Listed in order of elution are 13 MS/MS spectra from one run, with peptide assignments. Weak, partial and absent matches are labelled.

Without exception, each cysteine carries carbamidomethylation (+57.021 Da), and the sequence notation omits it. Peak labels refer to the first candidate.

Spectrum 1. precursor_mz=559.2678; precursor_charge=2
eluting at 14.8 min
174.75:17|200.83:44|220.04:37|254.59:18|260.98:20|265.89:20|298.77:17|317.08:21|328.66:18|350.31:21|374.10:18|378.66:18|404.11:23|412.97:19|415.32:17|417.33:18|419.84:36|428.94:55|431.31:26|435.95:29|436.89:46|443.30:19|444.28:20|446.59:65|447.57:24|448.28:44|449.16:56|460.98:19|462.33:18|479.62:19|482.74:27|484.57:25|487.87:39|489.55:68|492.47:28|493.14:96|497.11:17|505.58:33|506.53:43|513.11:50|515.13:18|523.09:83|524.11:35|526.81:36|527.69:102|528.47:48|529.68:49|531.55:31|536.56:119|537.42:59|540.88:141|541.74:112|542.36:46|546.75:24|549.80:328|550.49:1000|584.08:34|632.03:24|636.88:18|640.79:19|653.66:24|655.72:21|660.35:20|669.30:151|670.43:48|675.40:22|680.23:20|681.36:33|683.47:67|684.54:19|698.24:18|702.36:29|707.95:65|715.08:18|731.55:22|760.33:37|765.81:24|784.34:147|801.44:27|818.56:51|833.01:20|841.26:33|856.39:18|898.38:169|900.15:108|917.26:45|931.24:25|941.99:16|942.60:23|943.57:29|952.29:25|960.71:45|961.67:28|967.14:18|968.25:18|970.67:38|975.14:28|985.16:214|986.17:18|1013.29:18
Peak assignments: no ion series assigned
Top candidate: unknown

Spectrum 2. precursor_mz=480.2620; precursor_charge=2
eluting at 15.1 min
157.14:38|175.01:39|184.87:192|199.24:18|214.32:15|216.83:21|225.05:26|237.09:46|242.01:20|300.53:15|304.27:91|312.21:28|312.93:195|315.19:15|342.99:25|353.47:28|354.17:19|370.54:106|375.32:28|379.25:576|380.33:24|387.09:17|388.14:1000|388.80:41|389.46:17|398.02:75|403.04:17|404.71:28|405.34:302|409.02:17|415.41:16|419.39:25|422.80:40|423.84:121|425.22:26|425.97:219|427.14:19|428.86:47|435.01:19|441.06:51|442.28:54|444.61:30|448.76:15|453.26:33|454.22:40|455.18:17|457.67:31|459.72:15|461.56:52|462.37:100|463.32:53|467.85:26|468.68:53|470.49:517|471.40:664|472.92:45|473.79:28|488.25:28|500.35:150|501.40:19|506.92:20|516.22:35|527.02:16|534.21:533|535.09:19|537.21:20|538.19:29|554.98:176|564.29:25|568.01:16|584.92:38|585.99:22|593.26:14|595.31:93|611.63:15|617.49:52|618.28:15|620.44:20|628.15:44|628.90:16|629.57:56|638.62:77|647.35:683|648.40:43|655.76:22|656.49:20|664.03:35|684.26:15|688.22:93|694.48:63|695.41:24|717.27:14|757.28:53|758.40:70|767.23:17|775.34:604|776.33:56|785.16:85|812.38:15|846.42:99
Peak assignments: 175.01 y1 +R, 304.27 y2 +E, 405.34 y3 +T, 534.21 y4 +E, 647.35 y5 +L, 775.34 y6 +Q, 846.42 y7 +A, 423.84 y7++, 184.87 b2 +LA, 312.93 b3 +Q, 785.16 b7, 516.22 y4-H2O, 537.21 b5-H2O, 538.19 b5-NH3, 388.14 y6++ or y3-NH3, 471.40 p-H2O++, 535.09 y4 M+1, 648.40 y5 M+1, 776.33 y6 M+1
Top candidate: LAQLETER (0.95)

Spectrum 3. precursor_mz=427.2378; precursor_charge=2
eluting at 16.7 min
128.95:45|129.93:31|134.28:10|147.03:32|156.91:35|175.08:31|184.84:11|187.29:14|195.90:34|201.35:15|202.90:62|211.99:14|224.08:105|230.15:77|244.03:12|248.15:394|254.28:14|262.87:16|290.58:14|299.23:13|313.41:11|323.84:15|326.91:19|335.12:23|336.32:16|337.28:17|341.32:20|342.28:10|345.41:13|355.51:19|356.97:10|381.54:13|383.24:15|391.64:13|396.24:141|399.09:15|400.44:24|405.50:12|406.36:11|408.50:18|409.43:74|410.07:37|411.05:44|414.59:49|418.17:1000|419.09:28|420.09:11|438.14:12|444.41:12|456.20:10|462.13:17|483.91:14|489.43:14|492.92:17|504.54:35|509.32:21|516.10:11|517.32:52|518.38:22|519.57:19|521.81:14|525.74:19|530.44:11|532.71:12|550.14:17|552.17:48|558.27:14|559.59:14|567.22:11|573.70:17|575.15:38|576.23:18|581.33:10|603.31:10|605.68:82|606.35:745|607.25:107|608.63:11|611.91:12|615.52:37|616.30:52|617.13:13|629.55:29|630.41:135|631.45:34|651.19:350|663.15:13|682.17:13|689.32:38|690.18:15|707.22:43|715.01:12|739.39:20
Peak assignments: no ion series assigned
Top candidate: not identified

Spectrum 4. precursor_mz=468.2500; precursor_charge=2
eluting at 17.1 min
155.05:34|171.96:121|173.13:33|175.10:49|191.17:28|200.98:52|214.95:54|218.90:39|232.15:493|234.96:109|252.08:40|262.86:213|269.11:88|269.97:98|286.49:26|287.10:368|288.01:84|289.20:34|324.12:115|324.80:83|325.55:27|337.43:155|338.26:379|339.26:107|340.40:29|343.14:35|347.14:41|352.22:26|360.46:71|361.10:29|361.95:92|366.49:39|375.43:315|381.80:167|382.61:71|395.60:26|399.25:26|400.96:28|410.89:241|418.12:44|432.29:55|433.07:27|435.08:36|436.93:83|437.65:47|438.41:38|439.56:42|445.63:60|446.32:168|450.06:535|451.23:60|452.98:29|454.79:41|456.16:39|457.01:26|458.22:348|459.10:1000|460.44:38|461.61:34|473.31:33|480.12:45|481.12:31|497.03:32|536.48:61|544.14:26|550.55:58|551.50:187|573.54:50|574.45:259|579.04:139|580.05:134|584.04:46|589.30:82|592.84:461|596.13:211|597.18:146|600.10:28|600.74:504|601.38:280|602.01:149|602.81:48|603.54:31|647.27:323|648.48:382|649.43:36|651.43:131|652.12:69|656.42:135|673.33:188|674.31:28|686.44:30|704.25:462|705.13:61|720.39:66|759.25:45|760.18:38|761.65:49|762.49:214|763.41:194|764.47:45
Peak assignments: 175.10 y1 +R, 232.15 y2 +G, 347.14 y3 +D, 446.32 y4 +V, 574.45 y5 +K, 673.33 y6 +V, 337.43 y6++, 410.89 y7++ +F, 262.86 b2 +DF, 361.95 b3 +V, 589.30 b5 +KV, 704.25 b6 +D, 656.42 y6-NH3, 473.31 b4-NH3, 234.96 a2, 459.10 p-H2O++, 674.31 y6 M+1, 705.13 b6 M+1
Top candidate: DFVKVDGR (0.90)

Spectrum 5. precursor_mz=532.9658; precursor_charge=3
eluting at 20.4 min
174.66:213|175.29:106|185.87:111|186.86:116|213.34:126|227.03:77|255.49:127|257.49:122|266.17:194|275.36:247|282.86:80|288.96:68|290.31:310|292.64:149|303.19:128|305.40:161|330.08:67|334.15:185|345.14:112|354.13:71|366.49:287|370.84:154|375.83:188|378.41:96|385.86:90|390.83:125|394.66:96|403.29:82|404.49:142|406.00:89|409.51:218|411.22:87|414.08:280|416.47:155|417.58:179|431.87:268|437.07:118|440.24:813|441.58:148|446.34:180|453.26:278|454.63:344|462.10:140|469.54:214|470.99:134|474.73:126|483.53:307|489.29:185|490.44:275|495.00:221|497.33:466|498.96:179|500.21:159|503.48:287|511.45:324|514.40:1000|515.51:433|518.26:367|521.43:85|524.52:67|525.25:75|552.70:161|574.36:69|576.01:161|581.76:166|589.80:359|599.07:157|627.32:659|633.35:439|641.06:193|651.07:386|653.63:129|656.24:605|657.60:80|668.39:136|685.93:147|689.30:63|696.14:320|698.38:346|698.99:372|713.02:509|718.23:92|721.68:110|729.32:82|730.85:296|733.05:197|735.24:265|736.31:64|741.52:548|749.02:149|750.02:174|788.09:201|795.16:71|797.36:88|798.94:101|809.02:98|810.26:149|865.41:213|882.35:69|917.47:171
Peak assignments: no ion series assigned
Top candidate: no peptide assigned

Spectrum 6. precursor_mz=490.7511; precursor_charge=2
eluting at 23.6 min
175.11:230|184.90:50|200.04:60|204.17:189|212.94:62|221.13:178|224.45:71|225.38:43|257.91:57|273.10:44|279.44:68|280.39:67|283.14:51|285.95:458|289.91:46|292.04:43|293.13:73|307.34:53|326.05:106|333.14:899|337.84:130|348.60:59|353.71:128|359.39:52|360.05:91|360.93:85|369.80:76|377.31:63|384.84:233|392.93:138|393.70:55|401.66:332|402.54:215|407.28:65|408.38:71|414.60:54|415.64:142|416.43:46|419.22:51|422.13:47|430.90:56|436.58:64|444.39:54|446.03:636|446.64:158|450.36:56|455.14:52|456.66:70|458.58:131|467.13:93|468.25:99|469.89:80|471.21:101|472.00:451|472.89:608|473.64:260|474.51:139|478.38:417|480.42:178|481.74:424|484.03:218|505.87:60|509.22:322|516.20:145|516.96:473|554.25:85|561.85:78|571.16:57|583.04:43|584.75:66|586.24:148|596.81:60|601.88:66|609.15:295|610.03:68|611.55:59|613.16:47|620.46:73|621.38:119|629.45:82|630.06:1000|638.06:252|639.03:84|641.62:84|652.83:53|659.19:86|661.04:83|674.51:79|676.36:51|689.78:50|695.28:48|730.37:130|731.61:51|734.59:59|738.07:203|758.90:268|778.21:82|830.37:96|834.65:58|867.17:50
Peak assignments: 204.17 y2 +GK, 333.14 y3 +E, 446.03 y4 +L, 609.15 y5 +Y, 481.74 p-H2O++, 610.03 y5 M+1
Top candidate: ELEYLEGK (0.80)

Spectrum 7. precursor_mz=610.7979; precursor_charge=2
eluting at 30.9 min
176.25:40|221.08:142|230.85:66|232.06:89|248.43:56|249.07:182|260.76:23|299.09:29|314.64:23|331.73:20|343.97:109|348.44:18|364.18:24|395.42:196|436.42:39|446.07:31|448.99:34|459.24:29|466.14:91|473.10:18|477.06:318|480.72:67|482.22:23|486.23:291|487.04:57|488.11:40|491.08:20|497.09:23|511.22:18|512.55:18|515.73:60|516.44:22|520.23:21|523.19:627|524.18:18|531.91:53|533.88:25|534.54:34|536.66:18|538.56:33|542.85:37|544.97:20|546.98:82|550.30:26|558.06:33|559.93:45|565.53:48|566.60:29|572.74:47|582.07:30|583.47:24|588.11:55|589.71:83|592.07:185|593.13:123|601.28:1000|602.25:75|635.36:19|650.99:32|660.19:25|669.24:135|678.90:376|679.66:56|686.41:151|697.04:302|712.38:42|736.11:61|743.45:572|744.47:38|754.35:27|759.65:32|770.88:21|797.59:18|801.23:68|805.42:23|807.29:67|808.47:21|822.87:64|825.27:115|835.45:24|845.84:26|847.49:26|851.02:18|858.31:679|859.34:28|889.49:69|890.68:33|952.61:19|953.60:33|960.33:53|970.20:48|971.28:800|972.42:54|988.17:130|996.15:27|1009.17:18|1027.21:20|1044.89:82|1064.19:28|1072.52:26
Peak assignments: no ion series assigned
Top candidate: no reliable match

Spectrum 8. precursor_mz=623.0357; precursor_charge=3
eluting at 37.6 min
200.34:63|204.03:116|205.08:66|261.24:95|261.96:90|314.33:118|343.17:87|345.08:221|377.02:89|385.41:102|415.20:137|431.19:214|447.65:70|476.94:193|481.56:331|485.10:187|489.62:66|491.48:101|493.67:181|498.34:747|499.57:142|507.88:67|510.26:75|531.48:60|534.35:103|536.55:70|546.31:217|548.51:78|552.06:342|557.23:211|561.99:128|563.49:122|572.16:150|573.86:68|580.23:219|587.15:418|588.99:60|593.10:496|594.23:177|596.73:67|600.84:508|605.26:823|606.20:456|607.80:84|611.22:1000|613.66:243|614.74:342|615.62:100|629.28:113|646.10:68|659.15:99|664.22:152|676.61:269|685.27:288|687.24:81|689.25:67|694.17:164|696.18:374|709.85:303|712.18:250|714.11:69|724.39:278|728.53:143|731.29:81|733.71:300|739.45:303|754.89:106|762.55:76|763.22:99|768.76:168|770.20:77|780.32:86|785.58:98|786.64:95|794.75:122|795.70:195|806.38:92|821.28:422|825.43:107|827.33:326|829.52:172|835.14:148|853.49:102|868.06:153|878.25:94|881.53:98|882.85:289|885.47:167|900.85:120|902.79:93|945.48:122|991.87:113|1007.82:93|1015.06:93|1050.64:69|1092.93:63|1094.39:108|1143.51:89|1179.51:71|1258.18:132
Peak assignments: 498.34 y4, 611.22 y5 +I, 724.39 y6 +I, 853.49 y7 +E, 491.48 y8++ +Q, 712.18 y12++, 762.55 y13++ +T, 827.33 y14++ +E, 552.06 y14+++, 629.28 b6, 507.88 b9++ +KEQ, 1143.51 b10 +E, 572.16 b10++, 685.27 b12++ +II, 733.71 b13++ +P, 739.45 b7-H2O, 676.61 y11++ or b12-H2O++
Top candidate: LTETAIKEQEIIPLIR (0.99)

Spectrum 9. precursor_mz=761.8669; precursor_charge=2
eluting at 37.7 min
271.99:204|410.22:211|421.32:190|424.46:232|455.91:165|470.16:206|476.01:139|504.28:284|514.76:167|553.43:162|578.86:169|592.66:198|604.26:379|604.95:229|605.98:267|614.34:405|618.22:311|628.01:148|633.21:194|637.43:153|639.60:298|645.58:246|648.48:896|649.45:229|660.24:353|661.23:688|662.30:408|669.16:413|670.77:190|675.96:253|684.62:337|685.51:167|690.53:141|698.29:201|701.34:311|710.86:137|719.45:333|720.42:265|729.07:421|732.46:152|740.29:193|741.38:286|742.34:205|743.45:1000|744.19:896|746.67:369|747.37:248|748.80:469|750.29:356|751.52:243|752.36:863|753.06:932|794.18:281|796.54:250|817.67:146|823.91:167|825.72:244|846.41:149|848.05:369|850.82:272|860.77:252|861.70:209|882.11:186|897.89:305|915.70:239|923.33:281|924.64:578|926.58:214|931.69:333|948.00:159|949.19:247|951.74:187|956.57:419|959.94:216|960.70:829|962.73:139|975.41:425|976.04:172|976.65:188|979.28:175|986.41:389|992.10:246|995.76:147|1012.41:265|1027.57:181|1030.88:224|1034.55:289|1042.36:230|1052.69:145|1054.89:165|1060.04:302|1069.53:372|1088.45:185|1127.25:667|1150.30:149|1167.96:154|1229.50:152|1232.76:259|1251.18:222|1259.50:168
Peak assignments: no ion series assigned
Top candidate: no confident match

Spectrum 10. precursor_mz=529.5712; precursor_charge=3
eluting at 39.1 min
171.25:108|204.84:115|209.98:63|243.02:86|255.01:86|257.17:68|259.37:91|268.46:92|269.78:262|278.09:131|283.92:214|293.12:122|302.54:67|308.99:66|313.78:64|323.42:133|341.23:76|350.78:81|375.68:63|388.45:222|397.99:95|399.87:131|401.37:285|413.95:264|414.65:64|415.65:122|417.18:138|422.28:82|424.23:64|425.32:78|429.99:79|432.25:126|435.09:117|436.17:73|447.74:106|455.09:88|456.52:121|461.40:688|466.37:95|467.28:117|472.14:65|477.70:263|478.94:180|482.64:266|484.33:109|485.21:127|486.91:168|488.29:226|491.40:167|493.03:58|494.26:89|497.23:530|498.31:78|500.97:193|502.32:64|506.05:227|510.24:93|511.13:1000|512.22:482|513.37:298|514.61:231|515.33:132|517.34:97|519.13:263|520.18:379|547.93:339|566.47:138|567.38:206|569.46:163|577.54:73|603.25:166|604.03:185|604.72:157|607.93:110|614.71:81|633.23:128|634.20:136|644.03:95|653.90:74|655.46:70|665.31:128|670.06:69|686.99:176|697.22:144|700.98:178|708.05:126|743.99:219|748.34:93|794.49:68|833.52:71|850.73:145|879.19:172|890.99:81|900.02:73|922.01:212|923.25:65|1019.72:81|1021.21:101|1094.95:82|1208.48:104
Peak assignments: 435.09 y3 +LFR, 665.31 y5 +VM, 257.17 b6++, 388.45 b8++ +M(ox)D, 511.13 b10++ +FV, 633.23 b12++ +ML, 794.49 y6-H2O, 502.32 b10-H2O++, 461.40 b9++ or y12+++, 566.47 y9++ or y4
Top candidate: M(ox)GGHGGM(ox)DFVMLFR (0.50)

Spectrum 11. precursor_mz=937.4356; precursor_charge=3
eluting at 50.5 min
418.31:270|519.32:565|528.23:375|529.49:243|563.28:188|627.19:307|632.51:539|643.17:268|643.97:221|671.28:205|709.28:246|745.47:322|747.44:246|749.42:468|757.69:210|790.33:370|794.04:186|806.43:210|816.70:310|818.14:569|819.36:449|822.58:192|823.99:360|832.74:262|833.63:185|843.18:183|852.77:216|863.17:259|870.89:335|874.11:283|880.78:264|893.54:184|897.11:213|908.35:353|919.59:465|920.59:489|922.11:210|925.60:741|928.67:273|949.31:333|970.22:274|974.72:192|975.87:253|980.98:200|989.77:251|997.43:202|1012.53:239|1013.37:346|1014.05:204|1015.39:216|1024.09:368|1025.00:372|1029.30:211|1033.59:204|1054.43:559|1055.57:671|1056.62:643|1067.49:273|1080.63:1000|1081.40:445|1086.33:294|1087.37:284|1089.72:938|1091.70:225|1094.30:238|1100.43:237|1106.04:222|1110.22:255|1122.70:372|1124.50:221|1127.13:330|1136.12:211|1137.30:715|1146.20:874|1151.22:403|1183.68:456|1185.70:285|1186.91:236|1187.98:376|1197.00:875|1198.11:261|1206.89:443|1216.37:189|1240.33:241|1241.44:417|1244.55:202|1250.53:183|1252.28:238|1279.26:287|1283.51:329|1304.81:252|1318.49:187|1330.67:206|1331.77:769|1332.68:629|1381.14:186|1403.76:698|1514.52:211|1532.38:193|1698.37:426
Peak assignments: 418.31 y3 +NER, 519.32 y4 +T, 632.51 y5 +I, 745.47 y6 +I, 970.22 y16++, 1086.33 y18++ +TM, 1206.89 y20++ +IE, 709.28 b12++, 925.60 b16++, 1033.59 b18++ +ES, 1197.00 b21++ +IIT, 1318.49 b23++ +NE, 980.98 b17-H2O++
Top candidate: INGIIETMEREMDDDSESIITNER (0.95)

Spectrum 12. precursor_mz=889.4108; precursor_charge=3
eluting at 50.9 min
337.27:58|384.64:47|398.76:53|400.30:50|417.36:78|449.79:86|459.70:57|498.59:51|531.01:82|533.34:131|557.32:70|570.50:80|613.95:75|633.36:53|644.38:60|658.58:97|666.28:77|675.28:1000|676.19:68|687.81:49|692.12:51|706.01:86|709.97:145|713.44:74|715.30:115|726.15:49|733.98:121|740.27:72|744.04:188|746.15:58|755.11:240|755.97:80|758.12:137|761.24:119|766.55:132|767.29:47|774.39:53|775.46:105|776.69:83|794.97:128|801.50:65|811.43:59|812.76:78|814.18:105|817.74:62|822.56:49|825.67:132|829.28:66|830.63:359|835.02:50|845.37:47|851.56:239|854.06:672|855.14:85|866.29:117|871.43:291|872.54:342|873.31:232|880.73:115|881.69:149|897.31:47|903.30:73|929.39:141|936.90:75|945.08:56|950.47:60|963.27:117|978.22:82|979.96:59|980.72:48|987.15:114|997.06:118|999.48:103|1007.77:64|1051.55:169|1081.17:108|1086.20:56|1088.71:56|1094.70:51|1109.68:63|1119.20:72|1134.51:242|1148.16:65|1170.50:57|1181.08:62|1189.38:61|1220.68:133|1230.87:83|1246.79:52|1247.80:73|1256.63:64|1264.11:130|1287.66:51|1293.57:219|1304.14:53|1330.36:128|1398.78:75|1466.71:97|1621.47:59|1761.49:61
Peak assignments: 400.30 y4, 1134.51 y11, 633.36 y12++ +M, 830.63 b16++, 1246.79 b24++, 758.12 b14-H2O++, 1051.55 b20-H2O++
Top candidate: DPESAPVYQLETAMGAGIECFPGAR (0.45); SGMQGRIANASEDEFDEQGAAVLDR (0.10)
Different peptides fit this precursor.

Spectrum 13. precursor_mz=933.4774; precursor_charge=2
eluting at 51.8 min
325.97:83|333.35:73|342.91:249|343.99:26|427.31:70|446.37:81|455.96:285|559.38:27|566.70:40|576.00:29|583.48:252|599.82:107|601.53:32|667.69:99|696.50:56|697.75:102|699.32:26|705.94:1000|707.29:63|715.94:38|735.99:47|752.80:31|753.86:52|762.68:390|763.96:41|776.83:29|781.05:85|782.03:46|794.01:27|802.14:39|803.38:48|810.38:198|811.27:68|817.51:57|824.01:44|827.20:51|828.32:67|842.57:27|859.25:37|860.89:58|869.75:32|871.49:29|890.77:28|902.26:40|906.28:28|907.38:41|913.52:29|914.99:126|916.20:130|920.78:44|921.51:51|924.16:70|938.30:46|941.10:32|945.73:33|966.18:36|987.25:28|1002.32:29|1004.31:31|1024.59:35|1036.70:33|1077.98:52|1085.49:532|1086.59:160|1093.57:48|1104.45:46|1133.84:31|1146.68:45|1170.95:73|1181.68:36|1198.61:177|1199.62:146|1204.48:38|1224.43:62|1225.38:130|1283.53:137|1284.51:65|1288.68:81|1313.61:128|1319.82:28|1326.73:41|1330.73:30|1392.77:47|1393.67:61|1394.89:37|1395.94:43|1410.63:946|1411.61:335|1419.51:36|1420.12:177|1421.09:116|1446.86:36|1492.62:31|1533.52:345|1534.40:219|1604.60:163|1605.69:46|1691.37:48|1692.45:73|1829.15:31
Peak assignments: no ion series assigned
Top candidate: none found

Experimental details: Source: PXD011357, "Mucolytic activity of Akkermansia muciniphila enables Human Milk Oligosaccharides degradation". Sample source (organism): Akkermansia muciniphila ATCC BAA-835. The study asks whether Akkermansia muciniphila can grow on human milk and degrade human milk oligosaccharides using its mucin-degrading enzymes. Label-free proteomics compared cells grown in basal medium with purified mucin (15 h) against cells grown with 10% human milk (48 h), with 4 biological replicates each and each gel lane cut into three slices. Cell pellets lysed in SDS/DTT buffer by sonication; 40 µg protein run on a Bis-Tris gel, each lane cut into 3 slices, in-gel trypsin digestion; nLC-MS/MS on LTQ-Orbitrap XL, MaxQuant label-free quantification. Conditions of this sample: strain: Muc T (ATCC BAA-835); material: cells; genotype: wild type; medium: basal medium with 0.5% purified mucin; time: 15 h. Digestion of the proteins employed trypsin. Spectra were acquired by CID fragmentation. Expect fragment mass errors of up to 0.5 m/z.